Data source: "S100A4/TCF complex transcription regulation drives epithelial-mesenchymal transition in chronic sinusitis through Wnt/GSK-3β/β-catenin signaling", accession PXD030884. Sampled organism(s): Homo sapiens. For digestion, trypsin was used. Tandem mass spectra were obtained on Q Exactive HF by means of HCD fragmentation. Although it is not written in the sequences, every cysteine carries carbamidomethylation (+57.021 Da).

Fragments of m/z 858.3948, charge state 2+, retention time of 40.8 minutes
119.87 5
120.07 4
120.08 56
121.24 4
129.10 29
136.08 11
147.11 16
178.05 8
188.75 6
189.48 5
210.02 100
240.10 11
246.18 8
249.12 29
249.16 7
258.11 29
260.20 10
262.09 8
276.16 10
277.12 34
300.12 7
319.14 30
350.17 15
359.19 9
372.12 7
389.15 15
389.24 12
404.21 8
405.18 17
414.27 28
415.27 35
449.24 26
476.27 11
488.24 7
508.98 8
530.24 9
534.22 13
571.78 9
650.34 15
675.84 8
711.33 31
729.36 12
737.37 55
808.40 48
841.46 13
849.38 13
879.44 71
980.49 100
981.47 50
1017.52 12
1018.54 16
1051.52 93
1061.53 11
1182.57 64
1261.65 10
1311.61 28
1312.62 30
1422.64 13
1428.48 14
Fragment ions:
* 147.11 = y1 +K
* 276.16 = y2 +E
* 389.24 = y3 +L
* 476.27 = y4 +S
* 650.34 = y6 +SS
* 737.37 = y7 +S
* 808.40 = y8 +A
* 879.44 = y9 +A
* 980.49 = y10 +T
* 1051.52 = y11 +A
* 1182.57 = y12 +M
* 1311.61 = y13 +E
* 277.12 = b2 +FE
* 405.18 = b3 +Q
* 534.22 = b4 +E
* 129.10 = y1-H2O
* 711.33 = y14-H2O++
* 1422.64 = b14-H2O
* 249.12 = a2
* 849.38 = p-H2O++
* 240.10 = internal-EQ-H2O
* 258.11 = internal-EQ
* 389.15 = internal-QEM
* 120.08 = imm. F
* 1312.62 = y13 iso1
Leading candidate: FEQEMATAASSSSLEK
Certainty: 99%
Modified residues: none | Formula: C71H114N18O29S | Monoisotopic mass: 1714.7720 Da | Precursor mass error: +1.8 ppm | Matched intensity: 62% | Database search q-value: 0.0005 | Observed mass: 1714.775 Da | Termini: one end was not made by the enzyme | Residues whose order the peaks leave open: F1-E2